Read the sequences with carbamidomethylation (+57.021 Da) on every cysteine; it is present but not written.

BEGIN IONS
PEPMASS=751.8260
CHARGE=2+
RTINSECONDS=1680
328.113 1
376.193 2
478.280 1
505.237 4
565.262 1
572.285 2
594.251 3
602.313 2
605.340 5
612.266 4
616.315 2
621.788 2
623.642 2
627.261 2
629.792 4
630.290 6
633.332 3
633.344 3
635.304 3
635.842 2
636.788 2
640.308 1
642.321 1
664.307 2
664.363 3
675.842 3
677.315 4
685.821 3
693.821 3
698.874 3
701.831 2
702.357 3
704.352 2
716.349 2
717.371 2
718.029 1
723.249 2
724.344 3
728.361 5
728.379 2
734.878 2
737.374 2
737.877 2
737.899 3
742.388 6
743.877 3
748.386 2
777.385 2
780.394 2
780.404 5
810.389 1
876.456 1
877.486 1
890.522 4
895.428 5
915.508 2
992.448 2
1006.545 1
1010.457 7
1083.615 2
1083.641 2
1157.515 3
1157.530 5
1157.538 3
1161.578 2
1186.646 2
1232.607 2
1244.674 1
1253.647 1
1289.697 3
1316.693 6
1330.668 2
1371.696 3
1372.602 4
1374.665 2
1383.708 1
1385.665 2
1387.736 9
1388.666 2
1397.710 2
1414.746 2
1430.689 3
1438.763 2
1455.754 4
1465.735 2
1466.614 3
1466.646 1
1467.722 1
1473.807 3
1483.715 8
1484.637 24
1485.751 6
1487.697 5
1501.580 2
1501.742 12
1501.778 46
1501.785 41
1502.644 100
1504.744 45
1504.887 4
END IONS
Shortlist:
1) EDTFN[+0.9840]DFKENSR 0.90
Mods: deamidation on N5; Calculated mass: 1501.6321 Da; Error: +3.5 ppm; Measured neutral mass: 1501.637 Da; Residues the ladder does not order: E1-D2, N10-R12
Interpreted peaks:
m/z 328.113: b3-18
m/z 376.193: y3
m/z 505.237: y4
m/z 629.792: y10^2+
m/z 630.290: y10^2+ isotope
m/z 633.332: y5
m/z 723.249: b6
m/z 780.404: y6
m/z 895.428: y7
m/z 992.448: y8-18
m/z 1010.457: y8
m/z 1157.515: y9
m/z 1502.644: p

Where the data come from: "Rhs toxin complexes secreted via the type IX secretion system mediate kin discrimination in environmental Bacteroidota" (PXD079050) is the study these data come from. Origin (species): Chryseobacterium nematophagum. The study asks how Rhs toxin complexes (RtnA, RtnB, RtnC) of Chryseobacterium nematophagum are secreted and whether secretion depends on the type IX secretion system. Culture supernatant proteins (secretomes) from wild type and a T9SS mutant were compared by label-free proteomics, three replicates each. The peptides result from digestion with trypsin. Mass spectrometer: timsTOF HT.